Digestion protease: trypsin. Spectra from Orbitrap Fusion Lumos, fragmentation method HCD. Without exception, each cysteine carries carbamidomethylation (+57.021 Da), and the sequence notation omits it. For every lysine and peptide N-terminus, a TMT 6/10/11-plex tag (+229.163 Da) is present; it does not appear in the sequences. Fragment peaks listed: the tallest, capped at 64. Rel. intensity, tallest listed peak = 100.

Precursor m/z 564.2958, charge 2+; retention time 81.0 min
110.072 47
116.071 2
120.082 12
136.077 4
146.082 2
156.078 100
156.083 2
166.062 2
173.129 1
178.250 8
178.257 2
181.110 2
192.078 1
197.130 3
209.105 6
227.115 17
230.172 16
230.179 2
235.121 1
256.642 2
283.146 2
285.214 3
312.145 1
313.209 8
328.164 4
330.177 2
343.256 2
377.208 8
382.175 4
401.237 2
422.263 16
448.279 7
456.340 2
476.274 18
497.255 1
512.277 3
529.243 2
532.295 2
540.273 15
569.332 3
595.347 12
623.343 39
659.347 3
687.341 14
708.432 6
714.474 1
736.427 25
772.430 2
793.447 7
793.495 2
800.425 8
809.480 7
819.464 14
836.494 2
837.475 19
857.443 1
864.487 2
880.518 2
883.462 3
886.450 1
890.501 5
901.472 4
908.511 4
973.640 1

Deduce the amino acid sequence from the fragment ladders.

Neutral mass 1126.577 Da (precursor m/z 564.2958, 2+).

Start at 19.018 (water plus a proton) and follow the y series from the C-terminus:
y1 156.078: +137.060 = H
y2 227.115: +71.037 = A
y3 328.164: +101.049 = T
Delta mass, final y ion to intact peptide (MH+): 799.42 = an unread stretch

b series (read from the N-terminus; start 1.007, a proton):
b1 377.208: +376.201 = M(+15.99) with the terminal +229.16
b2 540.273: +163.065 = Y
b3 687.341: +147.068 = F
b4 800.425: +113.084 = L/I
b5 901.472: +101.047 = T
(MH+ - H2O) less the final b ion: 208.10 = a gap that fits A + H (order open)

This spectrum was matched to M[Oxidation]YFLTAH, which has a computed mass of 1126.568 Da. The ladders do not distinguish L from I.

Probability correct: 99%
Ions assigned: 156.078 is y1, 110.072 is H immonium, 623.343 is b3-CH4SO, 736.427 is b4-CH4SO, 837.475 is b5-CH4SO, 476.274 is b2-CH4SO, 227.115 is y2, 230.172 is cleaved tag, 540.273 is b2, 687.341 is b3, 120.082 is F immonium, 800.425 is b4, 377.208 is b1, 209.105 is y2-H2O, 908.511 is b6-CH4SO, 901.472 is b5, 328.164 is y3, 136.077 is Y immonium, 512.277 is a2, 883.462 is b5-H2O, 659.347 is a3, 532.295 is prec-CH4SO++, 772.430 is a4